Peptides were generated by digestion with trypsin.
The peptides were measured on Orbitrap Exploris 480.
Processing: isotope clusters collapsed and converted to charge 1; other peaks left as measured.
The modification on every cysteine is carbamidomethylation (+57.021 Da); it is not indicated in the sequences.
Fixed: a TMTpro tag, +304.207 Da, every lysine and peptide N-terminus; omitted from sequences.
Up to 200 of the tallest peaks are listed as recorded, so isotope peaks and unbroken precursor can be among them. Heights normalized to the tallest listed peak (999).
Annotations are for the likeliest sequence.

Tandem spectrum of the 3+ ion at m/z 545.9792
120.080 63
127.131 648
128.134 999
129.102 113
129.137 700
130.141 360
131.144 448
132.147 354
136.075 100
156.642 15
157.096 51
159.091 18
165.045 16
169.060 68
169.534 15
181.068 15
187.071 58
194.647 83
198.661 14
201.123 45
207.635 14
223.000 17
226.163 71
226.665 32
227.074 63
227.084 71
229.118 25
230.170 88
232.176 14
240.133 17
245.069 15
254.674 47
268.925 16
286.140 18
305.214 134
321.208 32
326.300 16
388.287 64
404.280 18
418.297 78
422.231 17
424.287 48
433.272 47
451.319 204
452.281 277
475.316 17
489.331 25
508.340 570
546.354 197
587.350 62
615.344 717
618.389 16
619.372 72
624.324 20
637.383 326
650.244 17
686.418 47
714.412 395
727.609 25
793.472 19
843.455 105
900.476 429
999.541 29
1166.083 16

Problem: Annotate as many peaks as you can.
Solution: y1 +K = 451.319, y1(2+) = 226.163, y2 +G = 508.340, y2(2+) = 254.674, y3 +E = 637.383, y5 +GV = 793.472, b1 +F = 452.281, b2 +Y = 615.344, b3 +V = 714.412, b4 +E = 843.455, b5 +G = 900.476, b6 +V = 999.541, y3-H2O = 619.372, a1 = 424.287, a2 = 587.350, a3 = 686.418, internal GV-CO = 129.102, internal GV = 157.096, internal EG-H2O = 169.060, internal EG = 187.071, internal VE-CO = 201.123, internal VE = 229.118, internal VEG = 286.140, Imm-F = 120.080, Imm-Y = 136.075, intact tag = 305.214, reporter = 127.131, reporter = 128.134, reporter = 129.137, reporter = 130.141, reporter = 131.144, reporter = 132.147, y1(2+) M+1 = 226.665

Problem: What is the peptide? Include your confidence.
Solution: FYVEGVEGK, very strong

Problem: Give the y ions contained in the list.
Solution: y1, y2, y3 and y5.

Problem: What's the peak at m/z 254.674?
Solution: m/z: 254.674 | Ion: y2(2+) | Description: the last 2 residues (GK), charge 2+

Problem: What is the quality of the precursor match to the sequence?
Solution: That is an error of -0.4 ppm, since the calculated m/z is 545.9794.

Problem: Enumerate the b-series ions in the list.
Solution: b1, b2, b3, b4, b5 and b6.